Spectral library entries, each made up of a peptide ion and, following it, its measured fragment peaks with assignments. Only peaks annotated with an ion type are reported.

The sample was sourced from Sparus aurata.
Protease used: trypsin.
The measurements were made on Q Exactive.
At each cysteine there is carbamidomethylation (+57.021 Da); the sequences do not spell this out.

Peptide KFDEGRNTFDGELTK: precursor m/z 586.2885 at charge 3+
129.102;100% <y1-H2O>
130.086;28% <y1-NH3>
147.113;56% <y1>
230.150;10% <y2-H2O>
248.160;34% <y2>
547.308;14% <y5>
619.315;11% <y11^2>
683.834;8% <y12^2>
698.808;9% <b12^2>
741.345;28% <y13^2>
814.880;29% <y14^2>
Confidence in the match: very strong, 99%

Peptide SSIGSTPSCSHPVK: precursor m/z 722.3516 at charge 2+
129.102;22% <y1-H2O>
130.087;13% <y1-NH3>
147.076;5% <a2>
147.113;21% <y1>
171.113;8% <IG internal>
173.129;5% <SI-CO internal>
175.072;11% <b2>
201.123;7% <SI internal>
240.135;6% <SIG-H2O internal>
258.145;6% <SIG internal>
270.145;22% <b3-H2O>
288.155;5% <b3>
327.167;8% <b4-H2O>
343.234;25% <y3>
345.177;12% <b4>
456.224;9% <y8^2>
480.294;6% <y4>
567.328;4% <y5>
569.215;17% <PSCSH internal>
578.774;5% <y11^2>
626.314;6% <y12-H2O^2>
727.358;6% <y6>
814.384;8% <y7>
893.424;6% <y8-H2O>
911.441;100% <y8>
1012.491;17% <y9>
1099.515;11% <y10>
1156.542;35% <y11>
Confidence in the match: very strong, 99%